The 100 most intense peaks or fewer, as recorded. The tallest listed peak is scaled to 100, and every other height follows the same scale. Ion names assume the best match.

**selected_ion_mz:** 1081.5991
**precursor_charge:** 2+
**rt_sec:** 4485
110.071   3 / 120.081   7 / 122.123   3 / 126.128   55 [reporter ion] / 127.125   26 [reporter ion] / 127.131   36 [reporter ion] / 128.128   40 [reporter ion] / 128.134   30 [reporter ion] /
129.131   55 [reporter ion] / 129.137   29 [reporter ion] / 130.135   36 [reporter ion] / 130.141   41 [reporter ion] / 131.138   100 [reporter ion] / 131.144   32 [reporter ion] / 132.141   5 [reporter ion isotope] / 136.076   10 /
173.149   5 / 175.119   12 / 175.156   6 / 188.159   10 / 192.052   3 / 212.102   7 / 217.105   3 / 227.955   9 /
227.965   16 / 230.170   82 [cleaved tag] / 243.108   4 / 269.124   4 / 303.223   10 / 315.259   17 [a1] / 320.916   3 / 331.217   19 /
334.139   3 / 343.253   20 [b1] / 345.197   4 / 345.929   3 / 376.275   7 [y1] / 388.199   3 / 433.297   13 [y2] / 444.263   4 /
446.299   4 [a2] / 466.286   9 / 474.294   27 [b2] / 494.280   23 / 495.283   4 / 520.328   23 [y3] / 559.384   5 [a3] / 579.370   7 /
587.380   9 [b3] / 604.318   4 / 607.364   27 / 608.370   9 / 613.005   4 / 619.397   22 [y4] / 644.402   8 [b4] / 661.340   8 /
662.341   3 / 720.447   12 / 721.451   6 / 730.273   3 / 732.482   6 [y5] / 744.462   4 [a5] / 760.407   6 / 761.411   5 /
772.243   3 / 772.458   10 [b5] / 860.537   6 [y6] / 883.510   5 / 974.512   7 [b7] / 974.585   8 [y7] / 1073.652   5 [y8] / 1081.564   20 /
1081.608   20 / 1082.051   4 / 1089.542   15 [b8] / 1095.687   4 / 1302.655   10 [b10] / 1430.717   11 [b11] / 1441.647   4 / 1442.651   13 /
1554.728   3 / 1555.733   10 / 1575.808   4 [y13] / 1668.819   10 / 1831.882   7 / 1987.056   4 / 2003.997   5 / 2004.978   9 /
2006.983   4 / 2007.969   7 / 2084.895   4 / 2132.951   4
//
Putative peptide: (tmt)-IMLGQSDDVNQLVSGK(tmt), 99%
Formula: C87[13C]8H162N22[15N]2O30S | Calculated mass: 2161.1818 Da | Precursor mass error: +0.8 ppm | Cleavages seen: 14 of 15 | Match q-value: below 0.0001 | Protein: 26S proteasome non-ATPase regulatory subunit 11 (Rpn6, Q7KLV9) | Protein positions: 259-274 | Taxon: Drosophila melanogaster | Observed mass: 2161.184 Da

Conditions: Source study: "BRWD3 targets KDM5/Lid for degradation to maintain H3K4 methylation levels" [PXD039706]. Species: Drosophila melanogaster. Recorded for this sample: material: embryos; time: 18-24 h after egg laying; extract: anti-HA immunoprecipitation; mixed conditions: BRWD3-HA IP and Oregon-R control IP, 3 replicates each. Proteins were cut into peptides with trypsin. For these measurements the instrument was Orbitrap Fusion and fragmentation was done by HCD.